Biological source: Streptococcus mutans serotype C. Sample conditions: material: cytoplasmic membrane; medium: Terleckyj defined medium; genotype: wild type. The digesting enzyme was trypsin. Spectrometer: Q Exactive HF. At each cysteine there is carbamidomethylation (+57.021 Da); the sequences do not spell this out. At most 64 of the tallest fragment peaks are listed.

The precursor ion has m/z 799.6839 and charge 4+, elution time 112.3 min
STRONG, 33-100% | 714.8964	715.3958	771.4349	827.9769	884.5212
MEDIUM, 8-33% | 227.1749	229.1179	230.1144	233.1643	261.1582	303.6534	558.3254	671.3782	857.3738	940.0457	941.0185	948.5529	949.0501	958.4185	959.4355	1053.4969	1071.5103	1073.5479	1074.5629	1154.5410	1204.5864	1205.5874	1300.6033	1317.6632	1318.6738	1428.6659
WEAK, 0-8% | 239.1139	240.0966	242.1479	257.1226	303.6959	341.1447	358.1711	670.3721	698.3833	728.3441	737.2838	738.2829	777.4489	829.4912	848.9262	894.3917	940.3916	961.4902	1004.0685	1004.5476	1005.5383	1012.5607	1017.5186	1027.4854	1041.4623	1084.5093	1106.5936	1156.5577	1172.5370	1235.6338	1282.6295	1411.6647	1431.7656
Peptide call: LFDTNHETITQQIILSPETEINTILRR (prob. 99%)
PTMs: none
Molecular formula: C140H231N39O46
Monoisotopic mass: 3194.6935 Da
Intensity explained: 73%
Observed mass: 3194.706 Da
Residues whose order the peaks leave open: L1-F2, D3-H6, P17-E18, T19-R27
Peak annotations:
  558.3254 y9^2
  671.3782 y11^2
  714.8964 y12^2
  771.4349 y13^2
  827.9769 y14^2
  884.5212 y15^2
  948.5529 y16^2
  1012.5607 y17^2
  261.1582 b2
  728.3441 b6
  857.3738 b7
  958.4185 b8
  1071.5103 b9
  1172.5370 b10
  1300.6033 b11
  1428.6659 b12
  940.0457 y16-NH3^2
  1004.0685 y17-NH3^2
  358.1711 b3-H2O
  1053.4969 b9-H2O
  1154.5410 b10-H2O
  1282.6295 b11-H2O
  1411.6647 b12-NH3
  233.1643 a2
  227.1749 int. II
  230.1144 int. TQ
  242.1479 int. QI
  257.1226 int. QQ
  715.3958 y12^2 M+1
  949.0501 y16^2 M+1